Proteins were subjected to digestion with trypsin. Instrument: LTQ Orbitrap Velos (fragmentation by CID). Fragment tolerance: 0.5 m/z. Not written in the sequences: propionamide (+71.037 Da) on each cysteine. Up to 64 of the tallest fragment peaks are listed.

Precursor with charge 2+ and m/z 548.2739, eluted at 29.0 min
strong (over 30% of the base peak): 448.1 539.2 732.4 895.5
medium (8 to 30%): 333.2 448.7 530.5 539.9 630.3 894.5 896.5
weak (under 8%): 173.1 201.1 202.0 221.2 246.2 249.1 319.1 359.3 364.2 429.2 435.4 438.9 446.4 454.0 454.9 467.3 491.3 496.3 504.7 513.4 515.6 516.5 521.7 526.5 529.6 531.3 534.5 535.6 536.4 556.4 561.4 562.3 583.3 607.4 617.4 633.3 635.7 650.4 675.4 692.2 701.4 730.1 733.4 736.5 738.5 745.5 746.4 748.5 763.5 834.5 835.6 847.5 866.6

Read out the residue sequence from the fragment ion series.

Converting the precursor at m/z 548.2739 (2+) to neutral mass gives 1094.533 Da.

For the y series, read from the C-terminus and start from water plus a proton (19.018):
y2 246.2: +227.2 = maybe A + R, or K/Q + V, or L/I + N; order not shown
y3 333.2: +87.0 = S
y4 446.4: +113.2 = L/I
y5 561.4: +115.0 = D
y6 675.4: +114.0 = N
y7 732.4: +57.0 = G
y8 895.5: +163.1 = Y
Beyond the last y ion, up to the whole peptide (MH+): 200.0 = maybe A + E, or L/I + S, or T + V; order not shown

b ladder, read from the N-terminal end, beginning with a proton (1.007):
b 364.2: +363.2 = a stretch that the mass alone does not identify
b 650.4: +286.2 = a stretch that the mass alone does not identify
b 763.5: +113.1 = L/I
Delta mass, final b ion to full peptide (MH+ minus water): 314.0 = maybe K/Q + W; order not shown

Partial sequence: <200.0>YGNDLS<227.2>. Each L may be isoleucine.

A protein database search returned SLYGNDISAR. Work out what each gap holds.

200.0 Da is SL, whose residues add up to 200.116.
227.2 Da is AR, whose residues add up to 227.138.
The peptide's calculated mass is 1094.536 Da.

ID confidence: very high, 99%
What each peak is:
y2	246.2
y3	333.2
y4	446.4
y5	561.4
y6	675.4
y7	732.4
y8	895.5
y8++	448.1
b3	364.2
b6	650.4
b7	763.5
b6-NH3	633.3
b7-H2O	745.5
precursor-H2O++	539.2
y7 13C	733.4
y8 13C	896.5